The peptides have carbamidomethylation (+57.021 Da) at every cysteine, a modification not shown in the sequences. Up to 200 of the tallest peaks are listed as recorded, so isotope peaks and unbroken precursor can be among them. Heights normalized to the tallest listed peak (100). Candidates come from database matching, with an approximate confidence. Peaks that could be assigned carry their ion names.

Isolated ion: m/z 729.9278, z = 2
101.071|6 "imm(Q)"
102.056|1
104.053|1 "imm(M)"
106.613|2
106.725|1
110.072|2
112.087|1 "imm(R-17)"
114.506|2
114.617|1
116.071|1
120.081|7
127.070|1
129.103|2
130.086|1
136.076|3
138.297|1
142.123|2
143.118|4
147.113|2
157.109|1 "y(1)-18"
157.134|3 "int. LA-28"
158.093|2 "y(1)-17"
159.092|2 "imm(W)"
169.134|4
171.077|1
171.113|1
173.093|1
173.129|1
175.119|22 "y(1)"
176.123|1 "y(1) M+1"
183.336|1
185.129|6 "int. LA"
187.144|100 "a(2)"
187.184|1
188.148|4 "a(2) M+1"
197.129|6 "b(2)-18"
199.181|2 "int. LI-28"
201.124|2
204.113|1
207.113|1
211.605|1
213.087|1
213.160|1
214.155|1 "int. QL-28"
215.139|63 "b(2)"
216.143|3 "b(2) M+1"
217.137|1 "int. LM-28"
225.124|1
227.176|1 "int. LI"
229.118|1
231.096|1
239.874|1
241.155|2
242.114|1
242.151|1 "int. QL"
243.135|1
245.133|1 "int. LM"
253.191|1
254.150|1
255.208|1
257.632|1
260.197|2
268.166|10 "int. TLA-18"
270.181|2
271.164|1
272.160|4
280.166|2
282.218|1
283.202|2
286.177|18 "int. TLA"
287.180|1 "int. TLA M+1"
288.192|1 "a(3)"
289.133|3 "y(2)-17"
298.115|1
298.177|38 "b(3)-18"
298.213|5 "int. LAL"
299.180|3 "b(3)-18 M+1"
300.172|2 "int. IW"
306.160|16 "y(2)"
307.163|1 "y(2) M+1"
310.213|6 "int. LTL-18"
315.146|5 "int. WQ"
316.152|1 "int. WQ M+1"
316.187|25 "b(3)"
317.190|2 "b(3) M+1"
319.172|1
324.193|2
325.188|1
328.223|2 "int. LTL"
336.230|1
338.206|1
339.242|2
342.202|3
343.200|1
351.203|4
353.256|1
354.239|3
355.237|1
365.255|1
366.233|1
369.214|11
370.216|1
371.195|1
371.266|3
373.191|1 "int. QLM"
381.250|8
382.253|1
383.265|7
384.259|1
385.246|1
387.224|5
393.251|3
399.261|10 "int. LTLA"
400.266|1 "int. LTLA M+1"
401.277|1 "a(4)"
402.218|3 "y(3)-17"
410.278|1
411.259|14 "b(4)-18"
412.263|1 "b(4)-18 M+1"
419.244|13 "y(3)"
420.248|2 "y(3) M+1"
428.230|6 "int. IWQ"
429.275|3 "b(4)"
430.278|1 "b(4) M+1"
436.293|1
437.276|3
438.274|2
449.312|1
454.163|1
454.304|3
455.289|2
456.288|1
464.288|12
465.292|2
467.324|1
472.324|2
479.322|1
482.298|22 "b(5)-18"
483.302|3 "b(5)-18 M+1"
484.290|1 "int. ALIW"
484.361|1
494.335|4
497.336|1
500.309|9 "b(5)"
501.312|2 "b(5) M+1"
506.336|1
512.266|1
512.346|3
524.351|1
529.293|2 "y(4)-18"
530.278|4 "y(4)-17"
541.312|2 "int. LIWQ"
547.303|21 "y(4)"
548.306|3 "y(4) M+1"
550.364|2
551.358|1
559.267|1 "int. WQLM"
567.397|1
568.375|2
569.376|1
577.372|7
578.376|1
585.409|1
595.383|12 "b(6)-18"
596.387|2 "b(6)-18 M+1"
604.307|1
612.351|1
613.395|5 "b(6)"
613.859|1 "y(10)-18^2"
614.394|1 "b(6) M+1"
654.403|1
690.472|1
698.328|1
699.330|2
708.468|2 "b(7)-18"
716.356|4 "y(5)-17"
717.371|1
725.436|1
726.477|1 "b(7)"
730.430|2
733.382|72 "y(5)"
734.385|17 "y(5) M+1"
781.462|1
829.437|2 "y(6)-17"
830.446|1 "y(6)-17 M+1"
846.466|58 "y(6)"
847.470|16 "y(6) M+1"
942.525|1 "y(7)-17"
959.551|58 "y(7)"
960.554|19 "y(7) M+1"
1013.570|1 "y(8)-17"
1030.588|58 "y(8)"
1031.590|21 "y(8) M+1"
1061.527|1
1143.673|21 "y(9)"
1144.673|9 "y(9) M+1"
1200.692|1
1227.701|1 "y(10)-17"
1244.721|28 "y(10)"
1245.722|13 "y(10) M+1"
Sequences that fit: {"TLTLALIWQLMR": "99%"}
Monoisotopic mass: 1457.8428 Da
Mass error: -1.2 ppm
Bond coverage: 10 of 11
Protein's organism: Homo sapiens
Order not fixed by the main ion series: T1-L2

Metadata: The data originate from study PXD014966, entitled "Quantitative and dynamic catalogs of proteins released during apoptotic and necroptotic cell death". The material is from Homo sapiens. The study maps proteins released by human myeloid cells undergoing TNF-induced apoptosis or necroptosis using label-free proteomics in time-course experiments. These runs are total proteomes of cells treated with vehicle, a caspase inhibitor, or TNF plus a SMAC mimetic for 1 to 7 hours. The peptides come from proteins digested with trypsin. Dissociation method: HCD.